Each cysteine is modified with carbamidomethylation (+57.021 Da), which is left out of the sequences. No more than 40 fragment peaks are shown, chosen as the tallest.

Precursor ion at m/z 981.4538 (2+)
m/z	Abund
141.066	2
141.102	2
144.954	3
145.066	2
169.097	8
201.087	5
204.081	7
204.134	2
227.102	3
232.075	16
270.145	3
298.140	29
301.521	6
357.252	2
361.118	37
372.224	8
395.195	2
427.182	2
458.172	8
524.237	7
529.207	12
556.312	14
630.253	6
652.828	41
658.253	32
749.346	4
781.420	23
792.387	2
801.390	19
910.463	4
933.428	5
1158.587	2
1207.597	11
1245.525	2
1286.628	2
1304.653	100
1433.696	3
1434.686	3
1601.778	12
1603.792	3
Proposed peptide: CAEPAEPPEAEPQPSPAGK
P(correct): 0.99
Modifications: only the fixed ones | Matched intensity: 92% | Protein's organism: Gallus gallus | Neutral mass: 1960.893 Da
Fragment matches:
141.102 → internal PA-CO
169.097 → internal PA
201.087 → internal AE
204.081 → a(2)
204.134 → y(2)
227.102 → internal EP
232.075 → b(2)
298.140 → internal AEP
361.118 → b(3)
372.224 → y(4)
395.195 → internal PAEP
427.182 → internal EPAE
458.172 → b(4)
524.237 → internal PPEAE
529.207 → b(5)
556.312 → y(6)
630.253 → a(6)
652.828 → y(13)++
658.253 → b(6)
781.420 → y(8)
792.387 → y(16)-H2O++
801.390 → y(16)++
910.463 → y(9)
1207.597 → y(12)
1286.628 → y(13)-H2O
1304.653 → y(13)
1433.696 → y(14)
1601.778 → y(16)

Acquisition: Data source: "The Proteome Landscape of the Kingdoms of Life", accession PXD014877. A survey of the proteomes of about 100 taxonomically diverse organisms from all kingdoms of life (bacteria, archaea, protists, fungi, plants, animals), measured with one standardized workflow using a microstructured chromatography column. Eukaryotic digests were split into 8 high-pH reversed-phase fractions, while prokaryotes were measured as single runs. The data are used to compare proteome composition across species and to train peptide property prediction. Experimental condition: organism: Gallus gallus; fraction: high-pH fraction 7. Proteolytic enzyme: trypsin. Which instrument and fragmentation? Q Exactive and HCD.